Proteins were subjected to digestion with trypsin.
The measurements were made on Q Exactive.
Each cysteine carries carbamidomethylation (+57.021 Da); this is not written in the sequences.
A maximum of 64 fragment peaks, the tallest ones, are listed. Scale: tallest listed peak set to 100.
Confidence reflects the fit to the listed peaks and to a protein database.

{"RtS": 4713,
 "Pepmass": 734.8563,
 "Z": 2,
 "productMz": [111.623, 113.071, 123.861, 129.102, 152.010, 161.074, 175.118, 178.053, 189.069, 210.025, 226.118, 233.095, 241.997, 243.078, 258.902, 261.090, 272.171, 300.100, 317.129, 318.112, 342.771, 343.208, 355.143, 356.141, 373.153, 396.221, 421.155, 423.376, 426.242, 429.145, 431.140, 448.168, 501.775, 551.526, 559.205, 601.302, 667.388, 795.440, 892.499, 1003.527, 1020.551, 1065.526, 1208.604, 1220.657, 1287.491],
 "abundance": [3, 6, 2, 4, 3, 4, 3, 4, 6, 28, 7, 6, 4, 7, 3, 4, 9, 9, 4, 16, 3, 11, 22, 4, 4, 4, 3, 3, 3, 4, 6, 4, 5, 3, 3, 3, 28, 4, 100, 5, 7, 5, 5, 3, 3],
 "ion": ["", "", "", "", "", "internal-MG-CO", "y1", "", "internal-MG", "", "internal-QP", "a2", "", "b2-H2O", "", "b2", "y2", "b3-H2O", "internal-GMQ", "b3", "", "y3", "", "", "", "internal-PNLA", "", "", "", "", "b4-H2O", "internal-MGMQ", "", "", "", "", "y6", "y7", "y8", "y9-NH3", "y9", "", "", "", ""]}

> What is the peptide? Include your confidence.
- EMGMQPQPNLAPR | 99%